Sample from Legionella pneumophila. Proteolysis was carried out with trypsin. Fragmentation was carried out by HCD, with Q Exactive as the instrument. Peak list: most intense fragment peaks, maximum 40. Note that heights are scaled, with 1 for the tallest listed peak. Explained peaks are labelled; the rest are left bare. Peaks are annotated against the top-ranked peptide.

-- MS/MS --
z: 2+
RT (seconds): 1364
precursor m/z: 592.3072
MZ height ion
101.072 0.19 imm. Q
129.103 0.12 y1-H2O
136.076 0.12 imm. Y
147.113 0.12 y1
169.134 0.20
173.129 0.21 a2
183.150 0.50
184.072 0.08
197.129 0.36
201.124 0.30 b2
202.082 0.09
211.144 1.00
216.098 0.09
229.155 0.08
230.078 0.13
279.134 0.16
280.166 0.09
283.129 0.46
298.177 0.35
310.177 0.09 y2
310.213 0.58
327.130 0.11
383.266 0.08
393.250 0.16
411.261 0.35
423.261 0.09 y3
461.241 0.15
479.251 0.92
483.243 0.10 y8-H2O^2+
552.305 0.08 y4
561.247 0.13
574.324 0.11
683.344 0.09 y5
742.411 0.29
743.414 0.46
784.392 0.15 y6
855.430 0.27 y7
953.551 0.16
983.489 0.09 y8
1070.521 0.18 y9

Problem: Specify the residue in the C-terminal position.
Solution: That is lysine (K).

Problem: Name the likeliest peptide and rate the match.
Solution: ISQATMELYK, probability 99%

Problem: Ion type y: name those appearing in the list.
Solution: y1, y2, y3, y4, y5, y6, y7, y8 and y9.